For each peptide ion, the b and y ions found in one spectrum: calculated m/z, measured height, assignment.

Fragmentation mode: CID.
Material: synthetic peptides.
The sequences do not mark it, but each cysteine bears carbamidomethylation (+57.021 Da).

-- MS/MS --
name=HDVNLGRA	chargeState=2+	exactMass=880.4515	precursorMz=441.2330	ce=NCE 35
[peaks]
'253.093': 69 (b2); '303.178': 9 (y3); '352.162': 12 (b3); '396.709': 14 (b7 2+)
'416.262': 9 (y4); '466.204': 5 (b4); '530.305': 42 (y5); '579.289': 8 (b5)
'629.373': 100 (y6); '636.310': 3 (b6); '744.400': 77 (y7)

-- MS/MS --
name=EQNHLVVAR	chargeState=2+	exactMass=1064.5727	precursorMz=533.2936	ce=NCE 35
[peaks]
'175.119': 43 (y1); '222.650': 6 (y4 2+); '246.156': 37 (y2); '258.108': 9 (b2)
'345.224': 74 (y3); '347.722': 17 (y6 2+); '361.185': 6 (b6 2+); '372.151': 6 (b3)
'404.743': 37 (y7 2+); '410.719': 2 (b7 2+); '444.293': 100 (y4); '446.238': 6 (b8 2+)
'468.772': 24 (y8 2+); '509.210': 26 (b4); '557.377': 69 (y5); '622.294': 26 (b5)
'694.436': 35 (y6); '721.363': 20 (b6); '808.479': 48 (y7); '820.431': 11 (b7)
'891.468': 22 (b8)

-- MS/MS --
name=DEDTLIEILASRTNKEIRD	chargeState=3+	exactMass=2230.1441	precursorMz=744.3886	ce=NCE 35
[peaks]
'245.077': 5 (b2); '360.104': 4 (b3); '403.230': 6 (y3); '438.233': 1 (y7 2+)
'461.151': 8 (b4); '516.283': 4 (y8 2+); '532.273': 3 (y4); '559.799': 11 (y9 2+)
'574.235': 9 (b5); '595.318': 19 (y10 2+); '651.860': 14 (y11 2+); '660.367': 8 (y5)
'678.854': 23 (b12 2+); '687.320': 16 (b6); '708.402': 17 (y12 2+); '729.378': 9 (b13 2+)
'772.923': 67 (y13 2+); '774.410': 16 (y6); '786.399': 2 (b14 2+); '816.362': 5 (b7)
'829.465': 100 (y14 2+); '850.447': 5 (b15 2+); '875.458': 7 (y7); '886.007': 42 (y15 2+)
'914.968': 8 (b16 2+); '929.446': 12 (b8); '936.531': 33 (y16 2+); '971.510': 4 (b17 2+)
'994.045': 71 (y17 2+); '1031.559': 5 (y8); '1042.530': 5 (b9); '1049.561': 4 (b18 2+)
'1058.566': 2 (y18 2+); '1113.567': 2 (b10); '1118.591': 3 (y9); '1200.599': 1 (b11)
'1356.701': 1 (b12)

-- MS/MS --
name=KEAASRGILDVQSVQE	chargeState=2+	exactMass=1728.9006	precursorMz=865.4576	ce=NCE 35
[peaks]
'258.145': 9 (b2); '276.119': 6 (y2); '375.187': 3 (y3); '400.219': 1 (b4)
'462.219': 5 (y4); '521.288': 3 (b10 2+); '570.822': 4 (b11 2+); '590.278': 9 (y5)
'622.336': 1 (y11 2+); '634.852': 14 (b12 2+); '643.352': 9 (b6); '665.852': 1 (y12 2+)
'678.367': 16 (b13 2+); '689.346': 18 (y6); '700.374': 3 (b7); '701.370': 4 (y13 2+)
'727.902': 55 (b14 2+); '736.889': 12 (y14 2+); '791.931': 100 (b15 2+); '801.410': 6 (y15 2+)
'804.373': 3 (y7); '813.458': 21 (b8); '917.457': 4 (y8); '926.542': 31 (b9)
'1041.569': 64 (b10); '1087.563': 2 (y10); '1140.637': 34 (b11); '1243.664': 1 (y11)
'1268.696': 28 (b12); '1330.696': 5 (y12); '1355.728': 6 (b13); '1401.733': 3 (y13)
'1454.796': 29 (b14); '1472.770': 6 (y14); '1601.813': 3 (y15)

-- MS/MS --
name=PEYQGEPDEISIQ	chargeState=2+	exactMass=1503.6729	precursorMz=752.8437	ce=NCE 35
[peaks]
'260.160': 3 (y2); '347.193': 7 (y3); '390.166': 2 (b3); '460.277': 3 (y4)
'518.225': 4 (b4); '575.246': 1 (b5); '589.319': 2 (y5); '704.346': 100 (y6)
'801.399': 93 (y7); '916.368': 2 (b8); '930.441': 2 (y8); '987.463': 7 (y9)
'1045.411': 7 (b9); '1115.521': 2 (y10); '1158.495': 23 (b10); '1245.527': 7 (b11)
'1358.611': 28 (b12)

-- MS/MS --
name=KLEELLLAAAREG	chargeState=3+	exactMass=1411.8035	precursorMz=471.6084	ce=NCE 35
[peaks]
'205.082': 4 (y2); '252.132': 11 (y5 2+); '287.651': 38 (y6 2+); '344.193': 40 (y7 2+)
'361.183': 17 (y3); '363.723': 10 (b6 2+); '371.229': 3 (b3); '400.735': 4 (y8 2+)
'420.265': 40 (b7 2+); '432.220': 84 (y4); '455.784': 69 (b8 2+); '491.303': 73 (b9 2+)
'500.271': 2 (b4); '503.257': 100 (y5); '526.821': 22 (b10 2+); '574.294': 67 (y6)
'604.872': 22 (b11 2+); '613.356': 11 (b5); '669.393': 22 (b12 2+); '687.378': 9 (y7)
'726.440': 60 (b6); '839.524': 34 (b7); '910.561': 10 (b8)